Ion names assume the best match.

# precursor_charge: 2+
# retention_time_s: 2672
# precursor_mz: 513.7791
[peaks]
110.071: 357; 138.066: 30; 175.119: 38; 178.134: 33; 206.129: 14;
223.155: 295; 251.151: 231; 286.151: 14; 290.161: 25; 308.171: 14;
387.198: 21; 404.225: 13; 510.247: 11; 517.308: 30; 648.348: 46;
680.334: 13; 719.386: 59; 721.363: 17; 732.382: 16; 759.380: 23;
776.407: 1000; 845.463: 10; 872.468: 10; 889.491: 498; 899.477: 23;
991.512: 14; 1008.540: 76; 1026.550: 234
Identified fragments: y1 +R at 175.12, y3 +TQ at 404.23, y4 +L at 517.31, y5 +M at 648.35, y6 +A at 719.39, y7 +G at 776.41, y8 +L at 889.49, b2 +HL at 251.15, b3 +G at 308.17, b5 +AM at 510.25, y2-NH3 at 286.15, y3-NH3 at 387.20, y7-NH3 at 759.38, y8-NH3 at 872.47, b3-H2O at 290.16, a2 at 223.16, p at 1026.55, imm(H) at 110.07
Hits:
* HLGAMLTQR: secure
Modifications: none | Chemical formula: C43H75N15O12S | Calculated monoisotopic mass: 1025.5440 Da | Error: -0.4 ppm | Intensity explained: 92% | Bonds covered: 7 of 8 | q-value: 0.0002 | Neutral mass: 1025.544 Da | Peptide ends: one end was not made by the enzyme

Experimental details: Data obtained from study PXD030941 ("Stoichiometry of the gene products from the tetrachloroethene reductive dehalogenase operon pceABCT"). enzyme=trypsin. The measurements were made on Orbitrap Exploris 480.